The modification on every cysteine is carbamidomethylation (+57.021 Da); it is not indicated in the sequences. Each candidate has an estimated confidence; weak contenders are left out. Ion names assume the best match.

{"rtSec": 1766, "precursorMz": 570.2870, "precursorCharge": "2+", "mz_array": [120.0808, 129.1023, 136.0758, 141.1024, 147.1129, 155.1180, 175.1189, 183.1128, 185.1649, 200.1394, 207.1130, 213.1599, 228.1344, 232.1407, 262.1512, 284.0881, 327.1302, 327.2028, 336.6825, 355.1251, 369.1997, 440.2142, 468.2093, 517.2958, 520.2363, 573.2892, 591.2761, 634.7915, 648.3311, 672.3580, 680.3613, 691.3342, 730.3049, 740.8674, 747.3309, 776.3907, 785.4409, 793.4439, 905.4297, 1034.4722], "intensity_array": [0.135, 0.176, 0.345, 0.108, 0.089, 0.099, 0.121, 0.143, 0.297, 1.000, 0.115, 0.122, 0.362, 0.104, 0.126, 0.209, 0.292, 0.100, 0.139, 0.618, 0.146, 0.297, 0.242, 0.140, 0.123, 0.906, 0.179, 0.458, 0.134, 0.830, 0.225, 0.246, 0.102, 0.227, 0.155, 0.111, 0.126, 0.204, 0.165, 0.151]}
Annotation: 175.12 = y1+ +R, 232.14 = y2+ +G, 369.20 = y3+ +H, 573.29 = y5+ +GF, 672.36 = y6+ +V, 336.68 = y6++, 785.44 = y7+ +I, 284.09 = b3+ +[Gln->pyro-Glu]-QGD, 355.13 = b4+ +A, 468.21 = b5+ +I, 327.13 = a4+, 440.21 = a5+, 120.08 = imm F
Shortlist:
- [Gln->pyro-Glu]-QGDAIVGFHGR (confidence 0.90)
Modified residues: cyclisation to pyroglutamate on the N-terminus
Error: +6.6 ppm
Stretches of unproven order: Q1-D3, G7-F8
Likely co-fragmented peptide: NIVISFEEQKEESR, 3+, precursor 569.96. Ions: 228.13 = b2+, 262.15 = y2+, 327.20 = b3+, 520.24 = y4+, 648.33 = y5+, 776.39 = y6+, 905.43 = y7+, 1034.47 = y8+

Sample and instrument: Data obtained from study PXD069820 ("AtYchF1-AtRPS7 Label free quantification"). Sample from Arabidopsis thaliana. Enzyme: trypsin. Fragmentation by HCD; spectra measured on Orbitrap Fusion Lumos.